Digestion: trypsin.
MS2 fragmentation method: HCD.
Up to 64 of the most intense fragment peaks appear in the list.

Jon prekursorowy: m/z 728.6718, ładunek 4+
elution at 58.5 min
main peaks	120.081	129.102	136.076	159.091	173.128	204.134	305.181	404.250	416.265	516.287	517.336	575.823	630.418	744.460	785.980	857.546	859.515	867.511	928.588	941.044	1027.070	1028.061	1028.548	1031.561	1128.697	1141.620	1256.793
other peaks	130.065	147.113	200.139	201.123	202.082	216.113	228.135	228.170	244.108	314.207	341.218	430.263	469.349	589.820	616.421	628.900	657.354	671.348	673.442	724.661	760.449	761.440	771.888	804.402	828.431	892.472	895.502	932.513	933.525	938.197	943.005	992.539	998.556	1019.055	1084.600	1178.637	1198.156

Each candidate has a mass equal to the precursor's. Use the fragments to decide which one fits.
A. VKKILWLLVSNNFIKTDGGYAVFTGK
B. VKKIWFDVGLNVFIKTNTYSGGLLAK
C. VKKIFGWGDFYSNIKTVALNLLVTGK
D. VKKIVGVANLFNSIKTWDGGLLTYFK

Option C: VKKIFGWGDFYSNIKTVALNLLVTGK.

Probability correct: 90%
Peaks accounted for:
120.08	F immonium
129.10	y1-H2O
136.08	Y immonium
147.11	y1
159.09	W immonium
173.13	int TV-CO
200.14	int NI-CO
201.12	int TV
202.08	int SN
204.13	y2
216.11	int GW-CO
228.14	int NI
228.17	b2
244.11	int GW
305.18	y3
314.21	int LVT
341.22	int LNL
404.25	y4
430.26	b7++
469.35	b4
516.29	b9++
517.34	y5
589.82	b10++
616.42	b5
628.90	y12++
630.42	y6
671.35	b11++
673.44	b6
744.46	y7
771.89	b13++
785.98	y15++
828.43	b14++
857.55	y8
859.52	b7
867.51	y16++
892.47	b15++
895.50	y24+++
928.59	y9
938.20	y25+++
941.04	y17++
943.01	b16++
992.54	b17++
998.56	y18++
1019.06	b18-H2O++
1027.07	y19++
1028.06	b18++
1031.56	b9
1084.60	b19++
1128.70	y11
1141.62	b20++
1178.64	b10
1198.16	b21++
1256.79	y12